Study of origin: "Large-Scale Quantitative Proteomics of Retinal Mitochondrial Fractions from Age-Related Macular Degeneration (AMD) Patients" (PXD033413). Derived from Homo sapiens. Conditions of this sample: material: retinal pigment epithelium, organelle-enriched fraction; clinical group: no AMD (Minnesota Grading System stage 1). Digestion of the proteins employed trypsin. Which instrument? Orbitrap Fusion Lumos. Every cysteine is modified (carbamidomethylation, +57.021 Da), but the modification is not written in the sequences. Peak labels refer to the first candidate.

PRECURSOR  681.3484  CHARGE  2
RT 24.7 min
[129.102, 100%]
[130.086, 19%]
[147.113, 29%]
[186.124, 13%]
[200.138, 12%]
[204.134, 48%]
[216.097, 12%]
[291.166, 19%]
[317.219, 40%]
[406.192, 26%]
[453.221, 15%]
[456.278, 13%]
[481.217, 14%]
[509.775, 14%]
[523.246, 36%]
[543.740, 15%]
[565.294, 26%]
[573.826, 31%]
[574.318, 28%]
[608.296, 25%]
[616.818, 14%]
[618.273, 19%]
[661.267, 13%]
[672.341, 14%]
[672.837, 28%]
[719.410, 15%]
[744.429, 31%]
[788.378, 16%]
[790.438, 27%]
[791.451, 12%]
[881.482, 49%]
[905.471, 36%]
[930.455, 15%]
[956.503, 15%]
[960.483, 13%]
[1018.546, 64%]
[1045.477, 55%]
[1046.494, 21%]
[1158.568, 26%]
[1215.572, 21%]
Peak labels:
y1 +K 147.113
y2 +G 204.134
y3 +L 317.219
y6 +AAD 574.318
y8 +GL 744.429
y9 +H 881.482
y10 +H 1018.546
y10++ 509.775
b2 +SQ 216.097
b4 +QH 481.217
b5 +H 618.273
b7 +GL 788.378
b9 +AA 930.455
b10 +D 1045.477
b10++ 523.246
b11 +L 1158.568
b12 +G 1215.572
b12++ 608.296
y1-H2O 129.102
y1-NH3 130.086
y2-H2O 186.124
y11-NH3++ 565.294
a4 453.221
prec-H2O++ 672.341
prec-NH3++ 672.837
Peptide candidates:
1. SQQHHGLAADLGK, confident, 99%
Formula: C57H92N20O19
Calculated mass: 1360.6848 Da
Mass error: -1.8 ppm
Matched intensity: 73%
Bond coverage: 9 of 12
Protein: Retbindin (RTBDN, Q9BSG5)
Measured neutral mass: 1360.682 Da
Order taken from the database: S1-Q2, G6-L7